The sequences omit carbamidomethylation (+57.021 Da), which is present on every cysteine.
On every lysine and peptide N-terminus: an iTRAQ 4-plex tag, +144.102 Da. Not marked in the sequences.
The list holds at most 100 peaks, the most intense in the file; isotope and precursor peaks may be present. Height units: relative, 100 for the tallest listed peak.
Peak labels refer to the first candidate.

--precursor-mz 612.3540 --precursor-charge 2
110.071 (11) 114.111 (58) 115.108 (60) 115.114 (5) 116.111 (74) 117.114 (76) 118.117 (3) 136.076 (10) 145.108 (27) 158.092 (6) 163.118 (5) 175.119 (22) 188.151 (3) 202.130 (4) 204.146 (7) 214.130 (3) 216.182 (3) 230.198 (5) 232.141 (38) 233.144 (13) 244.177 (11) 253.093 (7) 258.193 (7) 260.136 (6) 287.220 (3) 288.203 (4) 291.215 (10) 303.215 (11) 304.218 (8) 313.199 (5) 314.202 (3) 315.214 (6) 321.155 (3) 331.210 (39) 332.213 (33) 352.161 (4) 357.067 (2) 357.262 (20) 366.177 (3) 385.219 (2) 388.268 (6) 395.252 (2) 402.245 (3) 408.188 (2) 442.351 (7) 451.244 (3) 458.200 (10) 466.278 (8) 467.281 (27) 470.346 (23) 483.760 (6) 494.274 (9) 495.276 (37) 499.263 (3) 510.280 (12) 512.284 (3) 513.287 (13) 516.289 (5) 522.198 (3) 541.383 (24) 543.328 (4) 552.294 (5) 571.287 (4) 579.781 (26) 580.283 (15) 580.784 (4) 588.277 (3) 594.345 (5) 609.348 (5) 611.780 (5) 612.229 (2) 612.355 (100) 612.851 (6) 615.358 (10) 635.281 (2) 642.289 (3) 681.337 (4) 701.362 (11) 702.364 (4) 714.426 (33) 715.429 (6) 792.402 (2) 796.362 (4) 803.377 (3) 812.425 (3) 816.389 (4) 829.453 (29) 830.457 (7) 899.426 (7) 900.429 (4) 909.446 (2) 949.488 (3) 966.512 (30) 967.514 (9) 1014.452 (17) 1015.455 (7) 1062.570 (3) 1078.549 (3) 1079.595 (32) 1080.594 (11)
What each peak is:
612.355  parent(2+)
117.114  tag reporter
116.111  tag reporter
115.108  tag reporter
114.111  tag reporter
714.426  y(6)
966.512  y(8)
829.453  y(7)
145.108  tag ion
175.119  y(1)
510.280  b(3)
110.071  imm H
615.358  y(5)
967.514  y(8) isotope
830.457  y(7) isotope
258.193  b(1)
715.429  y(6) isotope
483.760  y(8)(2+)
158.092  y(1)-NH3
612.851  parent(2+) isotope
230.198  a(1)
115.114  tag reporter
516.289  y(4)
609.348  b(4)
288.203  y(2)
352.161  internal HDV
118.117  tag reporter isotope
812.425  y(7)-NH3
499.263  y(4)-NH3
949.488  y(8)-NH3
402.245  y(3)
395.252  b(2)
385.219  y(3)-NH3
Best match: LHDVVNNLR (very high, 99%)
Chemical formula: C50[13C]3H90N17[15N]O15
Monoisotopic mass: 1222.6904 Da
Precursor mass error: +2.5 ppm
Share of listed intensity explained: 50%
Cleavages seen: 8 of 8
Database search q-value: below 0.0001
Species: Mus musculus
Neutral mass: 1222.693 Da
Order not shown by the fragments: none

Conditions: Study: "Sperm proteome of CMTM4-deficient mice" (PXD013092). Sample organism: Mus musculus. Experimental condition: material: sperm; itraq mix: Cmtm4 knockout and wild type. Digested with trypsin. These spectra were measured on Q Exactive.